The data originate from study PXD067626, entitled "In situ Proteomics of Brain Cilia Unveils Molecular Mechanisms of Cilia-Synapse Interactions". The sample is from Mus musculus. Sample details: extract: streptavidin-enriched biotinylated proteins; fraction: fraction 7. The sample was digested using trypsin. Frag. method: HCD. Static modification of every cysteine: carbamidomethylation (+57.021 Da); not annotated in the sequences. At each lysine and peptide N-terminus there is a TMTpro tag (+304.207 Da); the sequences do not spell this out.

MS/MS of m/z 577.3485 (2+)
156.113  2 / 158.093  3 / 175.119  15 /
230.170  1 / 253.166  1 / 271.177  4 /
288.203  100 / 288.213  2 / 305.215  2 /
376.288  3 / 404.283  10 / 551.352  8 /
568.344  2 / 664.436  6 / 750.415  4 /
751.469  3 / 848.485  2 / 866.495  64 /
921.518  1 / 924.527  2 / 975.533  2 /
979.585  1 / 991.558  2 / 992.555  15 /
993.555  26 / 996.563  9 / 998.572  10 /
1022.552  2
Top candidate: VFISDIR
Estimated confidence: 0.99
Lower-ranked matches: none found
PTMs: only the fixed ones
Elemental formula: C47[13C]7H89N11[15N]2O14
Theoretical neutral mass: 1152.6827 Da
Error: -0.3 ppm
Bond coverage: 6 of 6
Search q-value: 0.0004
Precursor neutral mass: 1152.682 Da
Order not shown by the fragments: none
Fragment assignments: {"y1-NH3": 158.093, "y1": 175.119, "y2-NH3": 271.177, "y2": 288.203, "intact tag": 305.215, "a1": 376.288, "b1": 404.283, "b2": 551.352, "prec-H2O²⁺": 568.344, "b3": 664.436, "y6": 750.415, "b4": 751.469, "b5-H2O": 848.485, "b5": 866.495, "b6": 979.585}